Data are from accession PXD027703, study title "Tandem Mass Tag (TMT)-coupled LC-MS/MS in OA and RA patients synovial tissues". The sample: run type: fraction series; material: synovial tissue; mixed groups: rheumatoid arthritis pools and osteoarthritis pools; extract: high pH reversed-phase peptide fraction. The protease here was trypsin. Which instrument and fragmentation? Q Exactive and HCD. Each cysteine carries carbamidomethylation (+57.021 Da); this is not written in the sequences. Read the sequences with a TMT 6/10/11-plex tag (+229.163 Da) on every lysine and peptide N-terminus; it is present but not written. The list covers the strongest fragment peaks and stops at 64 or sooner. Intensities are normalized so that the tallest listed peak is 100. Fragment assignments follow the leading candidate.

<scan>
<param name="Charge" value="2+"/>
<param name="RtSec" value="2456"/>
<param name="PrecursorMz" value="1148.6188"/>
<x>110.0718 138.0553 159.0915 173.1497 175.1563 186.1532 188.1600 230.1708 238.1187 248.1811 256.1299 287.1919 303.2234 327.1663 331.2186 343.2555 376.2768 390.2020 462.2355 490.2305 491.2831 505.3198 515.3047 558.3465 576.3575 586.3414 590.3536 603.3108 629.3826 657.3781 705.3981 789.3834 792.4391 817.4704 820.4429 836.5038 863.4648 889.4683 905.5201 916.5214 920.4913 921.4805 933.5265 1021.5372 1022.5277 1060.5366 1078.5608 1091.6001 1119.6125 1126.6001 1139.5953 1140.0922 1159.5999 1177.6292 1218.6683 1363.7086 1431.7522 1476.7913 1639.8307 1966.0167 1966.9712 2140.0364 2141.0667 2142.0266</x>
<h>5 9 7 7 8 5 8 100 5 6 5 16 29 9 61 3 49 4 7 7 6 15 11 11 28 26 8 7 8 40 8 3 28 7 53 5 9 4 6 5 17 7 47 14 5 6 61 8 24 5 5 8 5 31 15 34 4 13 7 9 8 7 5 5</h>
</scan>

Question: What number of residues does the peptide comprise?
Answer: 18 residues.

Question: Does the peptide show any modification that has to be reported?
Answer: Modifications to report: none.

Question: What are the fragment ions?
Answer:
y(1) +K: 376.2768
y(2) +E: 505.3198
y(3) +A: 576.3575
y(4) +E: 705.3981
y(5) +S: 792.4391
y(6) +A: 863.4648
y(7) +G: 920.4913
y(8) +T: 1021.5372
y(9) +G: 1078.5608
y(10) +V: 1177.6292
y(11) +W: 1363.7086
y(12) +L: 1476.7913
y(17): 1966.0167
b(1) +T: 331.2186
b(3) +PS: 515.3047
b(4) +A: 586.3414
b(5) +A: 657.3781
b(6) +Y: 820.4429
b(7) +L: 933.5265
b(8) +W: 1119.6125
b(9) +V: 1218.6683
y(3)-H2O: 558.3465
a(1): 303.2234
a(5): 629.3826
internal PSA-H2O: 238.1187
internal PSA: 256.1299
internal PSAA: 327.1663
internal PSAAY: 490.2305
internal PSAAYL: 603.3108
imm(W): 159.0915
whole tag: 230.1708

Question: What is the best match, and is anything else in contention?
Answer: TPSAAYLWVGTGASEAEK
Confidence in the match: 99%